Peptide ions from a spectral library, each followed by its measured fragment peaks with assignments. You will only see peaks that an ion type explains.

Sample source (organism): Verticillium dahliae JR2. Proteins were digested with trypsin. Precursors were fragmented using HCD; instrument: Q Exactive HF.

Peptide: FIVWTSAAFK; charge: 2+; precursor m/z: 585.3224
233.165 / 9999 a2 | 261.160 / 5161 b2 | 120.081 / 5003 immonium F | 909.482 / 3369 y8 | 810.416 / 2989 y7 | 86.097 / 2637 immonium L/I
624.336 / 2600 y6 | 523.287 / 998 y5 | 294.182 / 886 y2 | 365.219 / 761 y3 | 159.092 / 670 immonium W | 258.160 / 649 internal-VW-CO
286.156 / 571 internal-VW | 360.229 / 504 b3 | 147.113 / 491 y1 | 129.103 / 448 y1-H2O | 331.163 / 430 internal-TSAA | 436.256 / 392 y4
84.081 / 373 immonium K-NH3 | 276.172 / 176 y2-H2O | 792.400 / 175 y7-H2O | 185.165 / 157 internal-IV-CO | 130.087 / 156 y1-NH3 | 230.114 / 134 internal-SAA
213.160 / 115 internal-IV | 387.202 / 101 internal-VWT
Reliability: 99%

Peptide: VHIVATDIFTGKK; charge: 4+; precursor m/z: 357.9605
237.135 / 9999 b2 | 350.219 / 9477 b3 | 580.345 / 7695 y5 | 120.081 / 7255 immonium F | 201.124 / 7221 internal-DI-CO | 129.102 / 5746 y1-H2O
433.277 / 4909 y4 | 186.124 / 3469 internal-GK | 449.289 / 3166 b4 | 251.150 / 2202 internal-HI | 217.083 / 1900 internal-TD | 693.428 / 1788 y6
290.675 / 1606 y5++ | 223.156 / 1526 internal-HI-CO | 147.113 / 1525 y1 | 287.170 / 1420 internal-TGK | 562.336 / 1352 y5-H2O | 110.072 / 1330 immonium H
520.325 / 1308 b5 | 130.087 / 1301 y1-NH3 | 189.087 / 1054 internal-TD-CO | 275.207 / 1034 y2 | 233.166 / 987 internal-IF-CO | 455.257 / 968 y8++
404.733 / 918 y7++ | 229.119 / 884 internal-DI | 322.222 / 812 a3 | 209.140 / 424 a2 | 347.219 / 384 y6++ | 145.097 / 382 y4+++
481.770 / 363 y9-H2O++ | 249.124 / 311 internal-FT | 718.386 / 303 b7-H2O | 261.161 / 279 internal-IF | 421.295 / 241 a4
Reliability: 99%

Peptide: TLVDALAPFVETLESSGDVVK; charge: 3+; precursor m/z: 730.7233
187.144 / 9999 a2 | 215.139 / 6699 b2 | 820.405 / 6469 y8 | 691.363 / 5390 y7 | 245.129 / 2544 internal-PF | 1034.536 / 2514 y10
684.393 / 2414 b7 | 604.329 / 2350 y6 | 933.489 / 2264 y9 | 473.239 / 2003 internal-PFVE | 517.299 / 1993 y5 | 1163.577 / 1911 y11
246.182 / 1871 y2 | 217.134 / 1787 internal-PF-CO | 344.197 / 1782 internal-PFV | 300.155 / 1443 internal-DAL | 802.395 / 1346 y8-H2O | 666.385 / 1288 b7-H2O
613.356 / 1265 b6 | 286.140 / 1263 internal-VDA | 482.262 / 1111 b5-H2O | 1506.764 / 1041 y14 | 928.517 / 1009 b9 | 345.249 / 934 y3
500.273 / 934 b5 | 595.346 / 903 b6-H2O | 574.285 / 779 internal-PFVET | 429.235 / 716 b4 | 229.118 / 714 internal-VE | 314.207 / 712 b3
744.878 / 695 y14-H2O++ | 243.132 / 677 internal-LE | 260.087 / 649 internal-SGD | 1262.638 / 649 y12 | 347.119 / 648 internal-SSGD | 272.124 / 642 internal-GDV
1488.759 / 567 y14-H2O | 359.154 / 563 internal-SGDV | 197.128 / 561 b2-H2O | 215.102 / 535 internal-VD | 187.072 / 483 internal-DA
Reliability: 99%